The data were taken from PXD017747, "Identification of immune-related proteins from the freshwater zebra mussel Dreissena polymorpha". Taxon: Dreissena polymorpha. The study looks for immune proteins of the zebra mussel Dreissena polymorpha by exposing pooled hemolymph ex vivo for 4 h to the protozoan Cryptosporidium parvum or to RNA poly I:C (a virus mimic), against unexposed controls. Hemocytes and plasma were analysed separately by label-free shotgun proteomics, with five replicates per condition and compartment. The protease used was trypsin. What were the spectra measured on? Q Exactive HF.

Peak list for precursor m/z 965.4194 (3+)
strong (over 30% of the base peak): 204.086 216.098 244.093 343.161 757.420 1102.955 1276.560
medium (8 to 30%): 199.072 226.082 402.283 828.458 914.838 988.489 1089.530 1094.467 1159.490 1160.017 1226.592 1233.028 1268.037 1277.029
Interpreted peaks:
- y3+, 402.28
- y6+, 757.42
- y7+, 828.46
- y8+, 988.49
- y9+, 1089.53
- y10+, 1226.59
- y18++, 1102.96
- y19++, 1159.49
- y20++, 1233.03
- y21++, 1276.56
- b2+, 244.09
- b3+, 343.16
- y21-NH3++, 1268.04
- b2-H2O+, 226.08
- a2+, 216.10
Putative peptide: NEVSFIC[Carbamidomethyl]AC[Carbamidomethyl]QC[Carbamidomethyl]NGQHTC[Carbamidomethyl]APEEVRK, 90%
Modifications: carbamidomethylation on C7, carbamidomethylation on C9, carbamidomethylation on C11 and carbamidomethylation on C17; Formula: C116H184N38O41S4; Share of listed intensity explained: 80%; Bonds covered: 11 of 23; Source protein: Uncharacterized protein (DPMN_031324, A0A9D4RH80); Location: 1278-1301; Protein's organism: Dreissena polymorpha; Precursor neutral mass: 2893.236 Da; Order not fixed by the main ion series: N1-E2, C7-Q14, P19-E21, V22-K24